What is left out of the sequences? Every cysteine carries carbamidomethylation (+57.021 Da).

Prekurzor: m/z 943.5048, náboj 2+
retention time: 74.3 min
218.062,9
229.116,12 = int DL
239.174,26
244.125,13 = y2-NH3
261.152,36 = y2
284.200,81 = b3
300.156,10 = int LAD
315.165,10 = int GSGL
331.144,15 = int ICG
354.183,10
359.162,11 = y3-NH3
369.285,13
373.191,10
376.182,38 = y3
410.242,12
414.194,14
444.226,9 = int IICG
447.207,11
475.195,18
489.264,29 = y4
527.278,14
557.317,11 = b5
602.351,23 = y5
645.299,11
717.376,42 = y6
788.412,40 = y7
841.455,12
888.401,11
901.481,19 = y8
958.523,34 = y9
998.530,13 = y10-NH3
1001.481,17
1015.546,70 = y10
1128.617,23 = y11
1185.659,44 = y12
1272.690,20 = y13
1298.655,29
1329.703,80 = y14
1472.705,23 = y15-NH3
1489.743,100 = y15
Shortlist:
- VAIICGSGLGGLADLLDNK, probability 99%
Molecular formula: C81H140N22O27S
Calculated monoisotopic mass: 1884.9979 Da
Mass error: -1.5 ppm
Share of listed intensity explained: 79%
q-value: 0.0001
Protein's organism: Oncorhynchus mykiss
Neutral mass: 1884.995 Da

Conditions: This one is from Oncorhynchus mykiss. Sample details: material: posterior intestinal mucosa; treatment: Yersinia ruckeri biotype 1 (CSF007-82) bath exposure; time: 3 days post exposure; extract: FASP tryptic digest. The digestion used trypsin. Analysis was carried out on TripleTOF 5600.